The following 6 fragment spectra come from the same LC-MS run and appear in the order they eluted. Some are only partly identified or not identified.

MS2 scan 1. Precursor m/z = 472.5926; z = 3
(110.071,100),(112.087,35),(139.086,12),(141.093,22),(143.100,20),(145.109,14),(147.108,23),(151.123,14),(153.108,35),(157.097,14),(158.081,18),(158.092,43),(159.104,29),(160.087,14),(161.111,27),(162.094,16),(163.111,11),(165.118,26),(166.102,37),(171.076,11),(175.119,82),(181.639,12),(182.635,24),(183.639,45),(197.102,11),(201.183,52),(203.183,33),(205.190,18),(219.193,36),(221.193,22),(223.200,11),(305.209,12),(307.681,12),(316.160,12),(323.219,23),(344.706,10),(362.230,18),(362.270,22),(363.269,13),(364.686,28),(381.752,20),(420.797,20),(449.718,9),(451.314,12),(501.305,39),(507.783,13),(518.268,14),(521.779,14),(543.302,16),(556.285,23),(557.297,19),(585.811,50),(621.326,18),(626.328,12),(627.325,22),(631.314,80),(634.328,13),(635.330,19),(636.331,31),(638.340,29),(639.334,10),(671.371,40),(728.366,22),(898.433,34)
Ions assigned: y(1) +R 175.119, y(8) 728.366, y(8) 2+ 364.686, y(10) +P[+15.9949]G 898.433, y(10) 2+ 449.718, b(1) +[+304.2054]-G 362.230, b(4) 2+ +RP[+15.9949]G 344.706, b(8) 2+ 521.779, b(9) 2+ +A 557.297, b(10) 2+ +G 585.811, b(11) 2+ +A 621.326, y(1)-NH3 158.092, b(2)-NH3 501.305, b(3)-NH3 2+ 307.681, b(4)-NH3 671.371, Imm-R-NH3 112.087, whole tag 305.209
Suggested sequence: [+304.2054]-GRP[+15.9949]GAP[+15.9949]GP[+15.9949]AGAR
P(correct): 40%
Also possible: none of these (confidence 60%)

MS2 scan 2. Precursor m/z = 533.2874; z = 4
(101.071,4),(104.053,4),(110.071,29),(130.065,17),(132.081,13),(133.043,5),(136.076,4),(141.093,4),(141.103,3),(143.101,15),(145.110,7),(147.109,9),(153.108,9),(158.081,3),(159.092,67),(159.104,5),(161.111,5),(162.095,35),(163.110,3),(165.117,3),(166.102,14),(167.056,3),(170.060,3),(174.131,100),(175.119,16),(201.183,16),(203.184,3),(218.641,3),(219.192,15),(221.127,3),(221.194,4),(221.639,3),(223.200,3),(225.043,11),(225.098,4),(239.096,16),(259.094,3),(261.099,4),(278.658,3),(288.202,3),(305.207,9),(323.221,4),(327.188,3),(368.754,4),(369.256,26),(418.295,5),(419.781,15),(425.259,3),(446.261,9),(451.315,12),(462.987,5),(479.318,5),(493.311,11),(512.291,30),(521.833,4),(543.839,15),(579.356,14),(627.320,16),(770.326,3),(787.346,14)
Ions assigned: y(1) +R 175.119, y(2) +L 288.202, y(3) +H 425.259, y(4) +S 512.291, y(5) +N[+0.9840] 627.320, y(6) +C[+57.0215] 787.346, b(1) 2+ +[+304.2054]-K[+304.2054] 369.256, b(2) 2+ +T 419.781, b(3) 2+ +F 493.311, b(4) 2+ +T 543.839, b(5) 2+ +A 579.356, y(6)-NH3 770.326, Imm-H 110.071, Imm-C(cam) 133.043, Imm-W 159.092
Suggested sequence: [+304.2054]-K[+304.2054]TFTAWC[+57.0215]N[+0.9840]SHLR
P(correct): 90%
Also possible: nothing close
Share of listed intensity explained: 39%

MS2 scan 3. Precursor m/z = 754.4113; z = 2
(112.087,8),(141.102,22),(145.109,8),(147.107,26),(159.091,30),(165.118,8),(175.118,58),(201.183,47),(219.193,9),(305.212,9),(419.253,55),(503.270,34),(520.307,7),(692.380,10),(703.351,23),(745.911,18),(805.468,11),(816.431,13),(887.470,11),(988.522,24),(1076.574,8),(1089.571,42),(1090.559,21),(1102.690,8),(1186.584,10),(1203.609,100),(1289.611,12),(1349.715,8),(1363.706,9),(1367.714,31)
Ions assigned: y(1) +R 175.118, y(4) +AWA 503.270, y(6) +AE 703.351, y(7) +I 816.431, y(8) +A 887.470, y(9) +T 988.522, y(10) +T 1089.571, b(1) +[+304.2054]-N 419.253, b(2) +T 520.307, b(4) +TA 692.380, b(5) +I 805.468, b(8) +AEA 1076.574, Imm-R-NH3 112.087, Imm-W 159.091, whole tag 305.212
Suggested sequence: [+304.2054]-NTTAIAEAWAR
P(correct): 99%
Also possible: nothing close
Share of listed intensity explained: 50% | Specificity: one end was not made by the enzyme

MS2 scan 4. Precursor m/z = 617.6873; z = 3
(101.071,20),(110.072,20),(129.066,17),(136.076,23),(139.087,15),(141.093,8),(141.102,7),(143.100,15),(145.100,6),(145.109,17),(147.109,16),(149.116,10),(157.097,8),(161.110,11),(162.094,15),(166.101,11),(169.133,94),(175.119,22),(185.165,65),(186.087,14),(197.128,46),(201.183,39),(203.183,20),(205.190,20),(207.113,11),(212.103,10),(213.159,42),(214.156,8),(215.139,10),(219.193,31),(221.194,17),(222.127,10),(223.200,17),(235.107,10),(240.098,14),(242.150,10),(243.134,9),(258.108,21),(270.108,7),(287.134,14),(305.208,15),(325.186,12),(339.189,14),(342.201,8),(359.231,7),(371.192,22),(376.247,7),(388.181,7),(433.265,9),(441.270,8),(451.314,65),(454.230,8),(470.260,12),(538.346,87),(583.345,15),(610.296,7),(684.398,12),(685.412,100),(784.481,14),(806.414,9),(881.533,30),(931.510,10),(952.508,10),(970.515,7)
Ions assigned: y(1) +K[+304.2054] 451.314, y(2) +S 538.346, y(3) +F 685.412, y(4) +V 784.481, y(5) +P 881.533, y(5) 2+ 441.270, b(2) +VL 213.159, b(3) +E 342.201, b(4) +Q 470.260, b(5) +L 583.345, b(6) +T 684.398, b(9) +GQT 970.515, b(9)-H2O 952.508, a(2) 185.165, internal TGQ 287.134, internal LEQ 371.192, internal TGQT 388.181, Imm-Q 101.071, whole tag 305.208
Suggested sequence: VLEQLTGQTPVFSK[+304.2054]
P(correct): 99%
Also possible: nothing close
Share of listed intensity explained: 43%

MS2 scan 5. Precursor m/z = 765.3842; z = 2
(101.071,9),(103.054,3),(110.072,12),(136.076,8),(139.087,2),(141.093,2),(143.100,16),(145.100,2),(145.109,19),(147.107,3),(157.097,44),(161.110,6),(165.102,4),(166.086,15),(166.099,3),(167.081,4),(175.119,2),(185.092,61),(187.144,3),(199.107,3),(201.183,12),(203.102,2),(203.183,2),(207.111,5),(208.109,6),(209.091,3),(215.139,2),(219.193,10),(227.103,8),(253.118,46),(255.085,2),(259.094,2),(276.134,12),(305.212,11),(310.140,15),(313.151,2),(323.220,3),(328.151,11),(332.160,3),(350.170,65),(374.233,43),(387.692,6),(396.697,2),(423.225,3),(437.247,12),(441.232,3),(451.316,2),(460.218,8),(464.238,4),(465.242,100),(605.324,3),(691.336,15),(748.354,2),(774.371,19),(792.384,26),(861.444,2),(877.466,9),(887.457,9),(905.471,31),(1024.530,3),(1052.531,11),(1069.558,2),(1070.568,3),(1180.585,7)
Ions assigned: y(1) +F 166.086, y(2) +S 253.118, y(3) +P 350.170, b(1) +[+304.2054]-C[+57.0215] 465.242, b(3) +PE 691.336, b(4) +T 792.384, b(5) +L 905.471, b(6) +F 1052.531, b(7) +Q 1180.585, y(3)-H2O 332.160, y(4)-H2O 460.218, b(4)-H2O 774.371, b(5)-H2O 887.457, a(1) 437.247, internal PS-CO 157.097, internal PS-H2O 167.081, internal PS 185.092, internal TL-CO 187.144, internal PE-CO 199.107, internal PE-H2O 209.091, internal TL 215.139, internal PE 227.103, internal FQ 276.134, internal PET-H2O 310.140, internal QPS 313.151, internal PET 328.151, internal PETL 441.232, Imm-Q 101.071, whole tag 305.212
Suggested sequence: [+304.2054]-C[+57.0215]PETLFQPSF
P(correct): 99%
Also possible: nothing close
Share of listed intensity explained: 72% | Protein match: Beta-actin (E9JM90) | Specificity: one end was not made by the enzyme

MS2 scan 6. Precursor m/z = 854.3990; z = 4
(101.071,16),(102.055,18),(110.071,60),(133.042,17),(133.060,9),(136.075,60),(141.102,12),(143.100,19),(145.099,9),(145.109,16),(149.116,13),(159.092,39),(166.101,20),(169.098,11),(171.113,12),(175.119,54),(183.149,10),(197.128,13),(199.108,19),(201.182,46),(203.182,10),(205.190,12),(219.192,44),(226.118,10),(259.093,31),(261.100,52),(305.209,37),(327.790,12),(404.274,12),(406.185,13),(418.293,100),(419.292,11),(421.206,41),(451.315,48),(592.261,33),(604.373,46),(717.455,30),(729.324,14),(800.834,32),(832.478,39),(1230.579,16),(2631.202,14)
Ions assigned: y(1) +R 175.119, y(3) +AC[+57.0215] 406.185, y(4) +W 592.261, y(5) +H 729.324, y(10) 1230.579, b(1) +[+304.2054]-L 418.293, b(2) +W 604.373, b(3) +L 717.455, b(4) +D 832.478, Imm-Q 101.071, Imm-E 102.055, Imm-H 110.071, Imm-C(cam) 133.042, Imm-W 159.092, whole tag 305.209
Suggested sequence: [+304.2054]-LWLDNTENDLNQGDDHGFSPLHWAC[+57.0215]R
P(correct): 90%
Also possible: nothing close
Share of listed intensity explained: 47%

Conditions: Peptides were produced with trypsin as the protease. Spectra were acquired on Q Exactive.